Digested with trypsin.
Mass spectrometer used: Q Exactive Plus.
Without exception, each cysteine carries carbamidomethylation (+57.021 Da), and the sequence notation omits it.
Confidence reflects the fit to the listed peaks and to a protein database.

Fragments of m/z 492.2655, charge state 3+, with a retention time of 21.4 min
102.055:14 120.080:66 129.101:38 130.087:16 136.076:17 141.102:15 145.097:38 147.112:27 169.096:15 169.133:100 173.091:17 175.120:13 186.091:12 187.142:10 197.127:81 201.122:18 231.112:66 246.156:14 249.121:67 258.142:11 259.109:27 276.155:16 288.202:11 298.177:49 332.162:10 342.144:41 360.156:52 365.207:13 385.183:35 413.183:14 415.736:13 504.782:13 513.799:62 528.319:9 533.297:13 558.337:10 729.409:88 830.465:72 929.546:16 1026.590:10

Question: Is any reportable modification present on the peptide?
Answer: Modifications to report: none.

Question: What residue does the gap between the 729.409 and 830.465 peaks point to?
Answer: The interval measures 101.056 and matches threonine (T), residue mass 101.048.

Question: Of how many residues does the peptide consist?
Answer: 13 residues long.

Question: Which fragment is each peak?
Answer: y1 (147.112), y2 (276.155), y4 (533.297), y6 (729.409), y6++ (365.207), y7 (830.465), y7++ (415.736), y8 (929.546), y9 (1026.590), y9++ (513.799), y1-H2O (129.101), y1-NH3 (130.087), y2-H2O (258.142), y9-H2O++ (504.782), b2-H2O (259.109), b3-H2O (360.156), a1 (102.055), a2 (249.121), internal AP-CO (141.102), internal TA-CO (145.097), internal AP (169.096), internal PV-CO (169.133), internal TA (173.091), internal PV (197.127), internal VT (201.122), internal PVT (298.177), imm F (120.080)

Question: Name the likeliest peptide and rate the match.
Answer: EFTAPVTPVKEEK
Certainty: 0.99

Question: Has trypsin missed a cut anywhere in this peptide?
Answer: Yes; the enzyme missed 1, after K10.

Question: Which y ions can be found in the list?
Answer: y1, y2, y4, y6, y7, y8 and y9.

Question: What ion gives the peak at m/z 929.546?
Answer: m/z 929.546 is y8: the last 8 residues (VTPVKEEK), charge 1+.